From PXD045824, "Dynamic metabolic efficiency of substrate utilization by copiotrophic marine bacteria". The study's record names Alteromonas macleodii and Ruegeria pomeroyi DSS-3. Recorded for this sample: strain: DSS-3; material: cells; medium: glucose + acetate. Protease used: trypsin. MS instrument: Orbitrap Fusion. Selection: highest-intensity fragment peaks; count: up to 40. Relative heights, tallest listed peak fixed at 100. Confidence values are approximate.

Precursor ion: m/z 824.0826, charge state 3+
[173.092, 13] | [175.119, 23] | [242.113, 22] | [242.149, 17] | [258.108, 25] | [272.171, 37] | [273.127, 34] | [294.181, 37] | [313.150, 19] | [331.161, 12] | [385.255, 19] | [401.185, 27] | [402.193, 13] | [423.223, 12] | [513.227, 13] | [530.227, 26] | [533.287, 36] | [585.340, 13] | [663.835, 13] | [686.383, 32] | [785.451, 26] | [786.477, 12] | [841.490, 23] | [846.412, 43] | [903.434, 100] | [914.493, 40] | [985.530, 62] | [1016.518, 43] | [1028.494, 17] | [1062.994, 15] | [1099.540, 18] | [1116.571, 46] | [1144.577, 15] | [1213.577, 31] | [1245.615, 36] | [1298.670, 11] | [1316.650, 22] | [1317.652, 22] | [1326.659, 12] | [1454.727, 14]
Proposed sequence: GINTERDIEANLQIGPTDAGMVR (fairly confident, 90%)
PTMs: none; Molecular formula: C102H172N32O37S; Calculated monoisotopic mass: 2469.2282 Da; Matched intensity: 36%; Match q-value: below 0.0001; Precursor neutral mass: 2469.226 Da; Order taken from the database: G1-E9, P16-D18, A19-V22
Annotated peaks: 903.434 y9 | 1016.518 y10 | 846.412 y8 | 533.287 y5 | 1213.577 b11 | 175.119 y1 | 1099.540 b10 | 1028.494 b9 | 1144.577 y11 | 1454.727 b13 | 663.835 b12++ | 1326.659 b12 | 1298.670 a12
Likely co-fragmented peptide: ATSAAEMAEVTAEIPR/2 at m/z 823.91, with 173.092 b2 | 272.171 y2 | 331.161 b4 | 385.255 y3 | 686.383 y6 | 785.451 y7 | 914.493 y8 | 985.530 y9 | 1116.571 y10 | 1245.615 y11 | 1316.650 y12